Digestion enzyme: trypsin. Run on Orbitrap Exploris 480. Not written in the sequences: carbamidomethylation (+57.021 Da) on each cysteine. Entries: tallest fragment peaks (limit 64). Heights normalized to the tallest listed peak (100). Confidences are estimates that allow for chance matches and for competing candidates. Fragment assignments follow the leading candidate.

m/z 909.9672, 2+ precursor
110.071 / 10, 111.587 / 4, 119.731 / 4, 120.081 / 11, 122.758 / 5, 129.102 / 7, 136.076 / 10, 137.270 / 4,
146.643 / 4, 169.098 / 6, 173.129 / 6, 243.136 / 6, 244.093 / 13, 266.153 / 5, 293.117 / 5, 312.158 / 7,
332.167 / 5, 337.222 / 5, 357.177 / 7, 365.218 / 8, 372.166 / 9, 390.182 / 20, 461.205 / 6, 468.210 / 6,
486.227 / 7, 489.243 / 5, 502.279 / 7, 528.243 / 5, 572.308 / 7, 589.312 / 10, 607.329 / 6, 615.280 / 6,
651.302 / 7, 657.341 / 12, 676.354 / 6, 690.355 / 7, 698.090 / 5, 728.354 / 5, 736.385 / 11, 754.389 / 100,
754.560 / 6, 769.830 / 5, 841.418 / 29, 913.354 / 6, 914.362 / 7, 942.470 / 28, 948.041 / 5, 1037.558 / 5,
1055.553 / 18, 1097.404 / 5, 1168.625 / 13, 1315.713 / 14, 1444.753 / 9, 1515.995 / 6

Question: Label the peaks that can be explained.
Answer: 110.071 (immonium H), 120.081 (immonium F), 169.098 (int(PA)), 243.136 (int(IE)), 244.093 (b3-H2O), 266.153 (int(PPA)), 357.177 (b4-H2O), 365.218 (int(PPAV)), 372.166 (y3-H2O), 390.182 (y3), 486.227 (b5-H2O), 489.243 (y4), 502.279 (int(PPAVH)), 589.312 (int(PPAVHS)), 651.302 (b6), 657.341 (y6), 736.385 (y7-H2O), 754.389 (y7), 841.418 (y8), 942.470 (y9), 1037.558 (y10-H2O), 1055.553 (y10), 1168.625 (y11), 1315.713 (y12), 1444.753 (y13)

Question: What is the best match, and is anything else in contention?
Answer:
1. SSSIEFLLTSPPAVHSF (confident)

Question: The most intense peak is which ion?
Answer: m/z 754.389: y7, the last 7 residues (PPAVHSF), charge 1+.